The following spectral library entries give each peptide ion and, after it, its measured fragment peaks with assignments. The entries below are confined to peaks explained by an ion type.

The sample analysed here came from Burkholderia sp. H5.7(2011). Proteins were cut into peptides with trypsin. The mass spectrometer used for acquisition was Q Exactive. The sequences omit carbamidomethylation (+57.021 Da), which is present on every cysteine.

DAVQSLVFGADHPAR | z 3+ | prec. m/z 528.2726
110.072 11 imm H
120.081 33 imm F
159.077 67 a(2)+
173.129 32 internal SL-CO
175.119 24 y(1)+
185.165 14 internal LV-CO
187.072 86 b(2)+
198.088 13 internal QS-H2O
201.124 66 internal SL
213.160 8 internal LV
216.098 18 internal QS
228.135 26 internal VQ
258.144 6 a(3)+
286.140 23 b(3)+
297.156 6 internal VQS-H2O
300.192 16 internal SLV
311.171 17 internal QSL-H2O
315.167 6 internal VQS
329.182 20 internal QSL
343.209 51 y(3)+
362.180 20 y(7)++
391.161 7 internal FGAD
428.252 5 internal VQSL
435.715 45 y(8)++
480.268 95 y(4)+
485.250 18 y(9)++
585.309 9 y(11)++
585.809 13 y(11)++ iso1
595.297 16 y(5)+
640.332 11 y(12)-H2O++
640.829 17 y(12)-NH3++
666.332 13 y(6)+
723.354 78 y(7)+
870.423 100 y(8)+
969.492 29 y(9)+
1082.577 7 y(10)+
1083.581 8 y(10)+ iso1
1169.606 7 y(11)+
1170.615 9 y(11)+ iso1
Match probability: 0.99

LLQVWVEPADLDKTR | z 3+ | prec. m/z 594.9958
159.092 30 imm W
175.118 21 y(1)+
199.180 49 a(2)+
200.139 29 internal QV-CO
227.101 7 internal EP
227.174 26 b(2)+
228.135 10 internal QV
242.149 6 internal LQ
244.128 7 internal DK
258.159 34 y(2)-H2O+
284.122 8 internal PAD
286.153 41 internal VW
355.232 27 b(3)+
404.260 10 y(3)+
414.214 8 internal QVW
458.243 40 y(8)++
513.761 48 y(9)-H2O++
519.283 10 y(4)+
522.772 8 y(9)++
632.364 21 y(5)+
665.344 12 y(11)++
747.397 12 y(6)+
818.431 8 y(7)+
915.486 100 y(8)+
1044.530 42 y(9)+
1143.589 28 y(10)+
1329.671 7 y(11)+
Match probability: 0.99

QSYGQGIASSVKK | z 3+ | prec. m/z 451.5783
101.072 12 a(1)+
129.102 54 y(1)-H2O+
130.087 5 y(1)-NH3+
136.076 74 imm Y
143.118 20 internal GI-CO
147.113 14 y(1)+
171.114 5 internal GI
186.088 13 internal GQ
198.088 7 b(2)-H2O+
199.072 6 b(2)-NH3+
221.092 4 internal YG
228.170 8 internal VK
243.110 7 internal GQG
274.675 6 y(5)++
275.208 21 y(2)+
310.193 13 y(6)++
345.175 6 internal ASSV
361.153 4 b(3)-H2O+
362.136 6 b(3)-NH3+
374.276 6 y(3)+
395.245 9 y(8)++
418.172 8 b(4)-H2O+
419.155 7 b(4)-NH3+
436.182 7 b(4)+
461.310 13 y(4)+
479.275 5 y(10)-NH3++
487.785 11 y(10)++
546.228 7 b(5)-H2O+
548.341 44 y(5)+
560.307 10 y(11)-H2O++
601.367 8 y(6)-H2O+
603.253 44 b(6)-H2O+
604.242 23 b(6)-NH3+
619.378 100 y(6)+
621.263 12 b(6)+
716.330 6 b(7)-H2O+
732.462 7 y(7)+
789.483 24 y(8)+
Match probability: 0.99

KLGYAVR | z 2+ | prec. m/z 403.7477
72.082 8 imm V
84.081 100 imm K-NH3
86.097 19 imm L/I
101.108 8 a(1)+
112.088 2 imm R-NH3
136.076 5 imm Y
158.093 3 y(1)-NH3+
175.119 15 y(1)+
214.193 3 a(2)+
224.177 4 b(2)-H2O+
225.159 3 b(2)-NH3+
242.187 2 b(2)+
257.161 3 y(2)-NH3+
292.131 5 internal GYA
328.199 2 y(3)-NH3+
334.178 2 internal LGY
345.224 3 y(3)+
391.197 2 internal GYAV
395.236 6 p-NH3++
508.288 3 y(4)+
548.284 2 y(5)-NH3+
565.310 59 y(5)+
678.395 35 y(6)+
Match probability: 0.99

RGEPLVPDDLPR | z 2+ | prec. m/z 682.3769
157.109 10 y(1)-H2O+
175.119 32 y(1)+
255.145 30 y(2)-NH3+
272.173 17 y(2)+
315.176 8 a(3)+
326.146 5 b(3)-NH3+
328.114 6 internal PDD
343.172 35 b(3)+
385.256 100 y(3)+
500.283 48 y(4)+
652.380 13 b(6)+
712.370 10 y(6)+
864.459 23 b(8)+
962.462 7 b(9)-NH3+
979.487 39 b(9)+
1021.579 12 y(9)+
Match probability: 0.99